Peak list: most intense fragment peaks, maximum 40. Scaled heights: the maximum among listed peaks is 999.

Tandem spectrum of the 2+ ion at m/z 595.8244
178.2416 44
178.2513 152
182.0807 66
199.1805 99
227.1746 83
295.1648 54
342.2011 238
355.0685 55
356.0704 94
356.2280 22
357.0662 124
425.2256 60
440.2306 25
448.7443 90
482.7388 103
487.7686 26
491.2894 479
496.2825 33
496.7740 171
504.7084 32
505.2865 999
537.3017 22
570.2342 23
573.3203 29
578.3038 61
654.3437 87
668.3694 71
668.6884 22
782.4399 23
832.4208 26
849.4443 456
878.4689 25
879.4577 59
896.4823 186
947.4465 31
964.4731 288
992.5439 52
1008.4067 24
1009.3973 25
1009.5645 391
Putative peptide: LLDPSQKNLY
Estimated confidence: 99%
PTMs: none
Theoretical neutral mass: 1189.6343 Da
Bond coverage: 6 of 9
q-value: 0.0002
What each peak is:
182.0807	y1
199.1805	a2
227.1746	b2
295.1648	y2
342.2011	b3
356.2280	int KNL
425.2256	y7^2
440.2306	b8-NH3^2
448.7443	b8^2
482.7388	y8^2
496.2825	b9-H2O^2
496.7740	b9-NH3^2
505.2865	b9^2
537.3017	y4
654.3437	b6
668.3694	int PSQKNL
782.4399	b7
832.4208	y7-NH3
849.4443	y7
878.4689	b8-H2O
879.4577	b8-NH3
896.4823	b8
947.4465	y8-NH3
964.4731	y8
992.5439	b9-NH3
1009.5645	b9

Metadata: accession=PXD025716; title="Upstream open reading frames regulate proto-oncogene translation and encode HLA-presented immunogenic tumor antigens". Species: Homo sapiens. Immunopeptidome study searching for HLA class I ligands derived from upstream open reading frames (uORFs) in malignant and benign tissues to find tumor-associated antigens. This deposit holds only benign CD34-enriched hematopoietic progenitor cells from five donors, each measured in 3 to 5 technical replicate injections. The sample: material: CD34-enriched hematopoietic progenitor cells from mobilized blood; clinical group: benign (no hematological malignancy); extract: HLA class I peptides (W6/32 immunoaffinity); method: nano-LC-MS/MS, Orbitrap Fusion Lumos, CID, positive. No protease was added before measurement. Fragmentation: CID.